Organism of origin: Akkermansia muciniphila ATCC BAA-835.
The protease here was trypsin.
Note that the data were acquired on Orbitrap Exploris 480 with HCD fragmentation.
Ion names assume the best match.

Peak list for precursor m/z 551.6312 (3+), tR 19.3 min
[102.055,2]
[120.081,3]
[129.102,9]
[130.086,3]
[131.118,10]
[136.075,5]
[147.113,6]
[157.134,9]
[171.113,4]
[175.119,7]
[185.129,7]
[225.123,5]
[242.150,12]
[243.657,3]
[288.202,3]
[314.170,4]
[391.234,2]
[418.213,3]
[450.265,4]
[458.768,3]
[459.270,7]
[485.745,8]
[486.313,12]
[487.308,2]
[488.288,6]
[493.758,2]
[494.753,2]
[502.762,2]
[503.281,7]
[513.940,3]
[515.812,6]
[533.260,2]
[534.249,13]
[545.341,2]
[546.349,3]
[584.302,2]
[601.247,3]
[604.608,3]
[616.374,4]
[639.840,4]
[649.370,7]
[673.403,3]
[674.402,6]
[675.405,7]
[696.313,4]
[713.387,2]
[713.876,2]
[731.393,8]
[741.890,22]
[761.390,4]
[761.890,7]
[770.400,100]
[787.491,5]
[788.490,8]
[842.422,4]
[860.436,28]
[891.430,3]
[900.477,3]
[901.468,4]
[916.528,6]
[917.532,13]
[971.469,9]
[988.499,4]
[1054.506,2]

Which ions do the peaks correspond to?
y1 +R (175.119); y4++ +PLT (243.657); y5 +Y (649.370); y10++ (639.840); y11++ +F (713.387); y12++ +G (741.890); y13++ +G (770.400); y13+++ (513.940); b2 +IG (171.113); b9++ (502.762); b10++ +Y (584.302); y6-NH3 (761.390); y13-NH3++ (761.890); b9-H2O++ (493.758); E immonium (102.055); F immonium (120.081); Y immonium (136.075)

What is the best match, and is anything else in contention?
IGGFTRDKEYPLTR
Confidence: 99%
Alternative assignments: none
Probably co-isolated: LQEDIDQIK, 2+, precursor 551.30. Ions: y1 (147.113); b2 (242.150); y4 (503.281); y6 (731.393); y7 (860.436); y8 (988.499)